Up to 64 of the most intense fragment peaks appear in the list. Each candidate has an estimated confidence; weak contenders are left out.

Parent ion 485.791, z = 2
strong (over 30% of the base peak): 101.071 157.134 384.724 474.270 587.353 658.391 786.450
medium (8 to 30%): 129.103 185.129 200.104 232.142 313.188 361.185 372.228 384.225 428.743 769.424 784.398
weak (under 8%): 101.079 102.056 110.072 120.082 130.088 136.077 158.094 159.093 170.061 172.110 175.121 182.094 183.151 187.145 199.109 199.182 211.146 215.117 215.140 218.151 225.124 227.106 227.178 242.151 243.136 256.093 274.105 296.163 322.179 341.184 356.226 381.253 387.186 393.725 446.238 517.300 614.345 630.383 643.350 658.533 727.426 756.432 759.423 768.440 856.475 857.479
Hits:
- ALQAILEGR (99%)
Formula: C42H75N13O13 | Calculated mass: 969.5607 Da | Intensity explained: 78%
Assigned peaks:
m/z 101.071: Q immonium
m/z 102.056: E immonium
m/z 157.134: a_2
m/z 158.094: y_1-NH3
m/z 172.110: QA-CO internal
m/z 175.121: y_1
m/z 185.129: b_2
m/z 199.182: IL-CO internal
m/z 200.104: QA internal
m/z 215.117: y_2-NH3
m/z 215.140: LE-CO internal
m/z 225.124: LE-H2O internal
m/z 227.178: IL internal
m/z 232.142: y_2
m/z 242.151: LQ internal
m/z 243.136: LE internal
m/z 296.163: b_3-NH3
m/z 313.188: b_3
m/z 361.185: y_3
m/z 384.225: b_4
m/z 384.724: y_7-H2O++
m/z 393.725: y_7++
m/z 474.270: y_4
m/z 587.353: y_5
m/z 658.391: y_6
m/z 768.440: y_7-H2O
m/z 769.424: y_7-NH3
m/z 786.450: y_7

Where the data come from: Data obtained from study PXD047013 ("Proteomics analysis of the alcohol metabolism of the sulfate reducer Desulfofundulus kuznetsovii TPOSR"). Sampled organism(s): Desulfofundulus sp. TPOSR. Sample details: strain: TPOSR (DSM 110707); genome: GCF_011393055.1; material: cells; treatment: methanol (20 mM) as electron donor; time: mid-exponential phase. Proteins were subjected to digestion with trypsin. These are HCD spectra acquired on Orbitrap Exploris 480.